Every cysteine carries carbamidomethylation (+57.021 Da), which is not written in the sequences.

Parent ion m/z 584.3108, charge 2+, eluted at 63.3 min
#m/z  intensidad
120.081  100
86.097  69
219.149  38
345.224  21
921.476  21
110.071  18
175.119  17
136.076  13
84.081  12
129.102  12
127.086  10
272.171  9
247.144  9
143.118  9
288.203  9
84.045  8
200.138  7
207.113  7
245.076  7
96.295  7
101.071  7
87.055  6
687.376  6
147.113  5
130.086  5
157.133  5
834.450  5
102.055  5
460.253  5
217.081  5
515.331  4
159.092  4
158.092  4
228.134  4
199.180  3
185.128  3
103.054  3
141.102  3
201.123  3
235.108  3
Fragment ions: 175.119 y1+, 288.203 y2+, 345.224 y3+, 460.253 y4+, 687.376 y6+, 834.450 y7+, 921.476 y8+, 247.144 b2+, 158.092 y1-NH3+, 219.149 a2+, 200.138 int. NI-CO, 207.113 int. SF-CO, 228.134 int. NI, 235.108 int. SF, 86.097 imm L/I, 87.055 imm N, 120.081 imm F
ID: FVSFNIN(+0.98)GLR, 0.98
Mods: deamidation on N7 | Formula: C54H82N14O15 | Precursor mass error: -1.2 ppm | Protein's organism: Escherichia coli

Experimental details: Source organism: Escherichia coli. Protein cleavage by trypsin. Fragment spectra were generated by HCD and measured on Q Exactive.